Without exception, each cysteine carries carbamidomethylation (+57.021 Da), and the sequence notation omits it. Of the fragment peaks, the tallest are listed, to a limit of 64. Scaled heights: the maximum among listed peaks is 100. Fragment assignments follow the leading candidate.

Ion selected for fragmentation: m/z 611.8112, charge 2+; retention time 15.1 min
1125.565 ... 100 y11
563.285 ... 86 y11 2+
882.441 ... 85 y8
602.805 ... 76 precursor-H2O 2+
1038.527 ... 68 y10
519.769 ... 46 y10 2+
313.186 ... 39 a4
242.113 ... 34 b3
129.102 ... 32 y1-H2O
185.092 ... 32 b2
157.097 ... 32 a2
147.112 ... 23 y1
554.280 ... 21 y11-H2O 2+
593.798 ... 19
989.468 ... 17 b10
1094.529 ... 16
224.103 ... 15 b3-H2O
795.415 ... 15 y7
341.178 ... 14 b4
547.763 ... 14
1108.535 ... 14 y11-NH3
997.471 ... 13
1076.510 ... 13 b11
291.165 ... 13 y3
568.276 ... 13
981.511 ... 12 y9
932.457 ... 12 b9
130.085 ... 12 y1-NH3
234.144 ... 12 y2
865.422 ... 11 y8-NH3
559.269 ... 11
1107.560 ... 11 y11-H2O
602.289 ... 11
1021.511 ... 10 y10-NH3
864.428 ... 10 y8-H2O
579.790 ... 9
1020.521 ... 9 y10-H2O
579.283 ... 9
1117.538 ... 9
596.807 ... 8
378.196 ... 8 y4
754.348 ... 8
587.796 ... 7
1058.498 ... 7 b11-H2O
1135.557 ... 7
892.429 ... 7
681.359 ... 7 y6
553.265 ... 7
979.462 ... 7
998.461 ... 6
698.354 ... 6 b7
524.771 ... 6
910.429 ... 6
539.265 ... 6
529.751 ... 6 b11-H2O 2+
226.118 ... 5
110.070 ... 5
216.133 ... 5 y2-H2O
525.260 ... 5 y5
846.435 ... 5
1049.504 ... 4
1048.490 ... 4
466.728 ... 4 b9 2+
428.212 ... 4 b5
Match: PSGVSNRFSGSK
Posterior probability: 99%
Modified residues: none
Monoisotopic mass: 1221.6102 Da
Precursor mass error: -1.9 ppm
Intensity explained: 81%
Bond coverage: 11 of 11
Measured neutral mass: 1221.608 Da
Order not shown by the fragments: none

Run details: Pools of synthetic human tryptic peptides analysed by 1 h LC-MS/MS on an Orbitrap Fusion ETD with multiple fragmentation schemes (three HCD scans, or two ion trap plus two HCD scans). The technique used to fragment the peptides was HCD. No biological sample was used; the peptides were synthesised.